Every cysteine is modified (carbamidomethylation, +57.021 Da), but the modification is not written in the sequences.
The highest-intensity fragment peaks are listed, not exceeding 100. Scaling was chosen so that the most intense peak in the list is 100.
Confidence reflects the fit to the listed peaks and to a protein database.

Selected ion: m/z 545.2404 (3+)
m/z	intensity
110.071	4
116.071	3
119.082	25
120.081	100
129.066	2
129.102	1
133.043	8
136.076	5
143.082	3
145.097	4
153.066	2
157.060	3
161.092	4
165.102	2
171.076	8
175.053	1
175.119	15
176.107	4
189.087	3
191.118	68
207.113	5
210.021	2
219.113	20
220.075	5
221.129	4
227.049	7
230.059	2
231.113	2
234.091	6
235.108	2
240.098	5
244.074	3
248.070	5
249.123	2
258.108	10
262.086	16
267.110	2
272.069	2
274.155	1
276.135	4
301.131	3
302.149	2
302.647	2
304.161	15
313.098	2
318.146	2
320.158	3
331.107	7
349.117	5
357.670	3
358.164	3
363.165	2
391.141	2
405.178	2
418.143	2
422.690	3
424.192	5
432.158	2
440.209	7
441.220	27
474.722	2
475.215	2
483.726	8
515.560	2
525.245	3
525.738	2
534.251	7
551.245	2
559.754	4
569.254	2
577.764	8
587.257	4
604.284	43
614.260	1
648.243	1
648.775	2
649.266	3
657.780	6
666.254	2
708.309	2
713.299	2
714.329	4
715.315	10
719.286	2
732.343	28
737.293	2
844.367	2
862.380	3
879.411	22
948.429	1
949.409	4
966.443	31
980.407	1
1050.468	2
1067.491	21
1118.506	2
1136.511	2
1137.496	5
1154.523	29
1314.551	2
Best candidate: AFTCSTSFQYHER (confidence 99%)
Calculated monoisotopic mass: 1632.6991 Da
Precursor mass error: +0.2 ppm
Bond coverage: 11 of 12
Observed mass: 1632.699 Da
Fragment assignments:
  110.07 immonium H
  120.08 immonium F
  133.04 immonium C(cam)
  136.08 immonium Y
  161.09 int. ST-CO
  171.08 int. ST-H2O
  175.12 y1
  189.09 int. ST
  191.12 a2
  207.11 int. SF-CO
  219.11 b2
  220.08 int. CS-CO
  221.13 int. FT-CO
  230.06 int. CS-H2O
  231.11 int. FT-H2O
  234.09 int. TC-CO
  235.11 int. SF
  244.07 int. TC-H2O
  248.07 int. CS
  249.12 int. FT
  262.09 int. TC
  267.11 int. HE
  276.14 int. FQ
  301.13 int. YH
  302.15 b3-H2O
  302.65 y4^2
  304.16 y2
  320.16 b3
  331.11 int. TCS-H2O
  349.12 int. TCS
  357.67 y5-H2O^2
  358.16 y5-NH3^2
  363.17 int. SFQ
  424.19 y3-NH3
  440.21 y6^2
  441.22 y3
  474.72 y7-H2O^2
  475.22 y7-NH3^2
  483.73 y7^2
  525.25 y8-H2O^2
  525.74 y8-NH3^2
  534.25 y8^2
  569.25 y9-NH3^2
  577.76 y9^2
  587.26 y4-NH3
  604.28 y4
  648.78 y10-H2O^2
  649.27 y10-NH3^2
  657.78 y10^2
  708.31 y11^2
  714.33 y5-H2O
  715.32 y5-NH3
  732.34 y5
  737.29 b7-H2O
  862.38 y6-NH3
  879.41 y6
  948.43 y7-H2O
  949.41 y7-NH3
  966.44 y7
  1050.47 y8-NH3
  1067.49 y8
  1136.51 y9-H2O
  1137.50 y9-NH3
  1154.52 y9
  1314.55 y10

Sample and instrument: Experimental condition: run type: standard. Fragmentation was done with HCD. Origin: chemical peptide synthesis.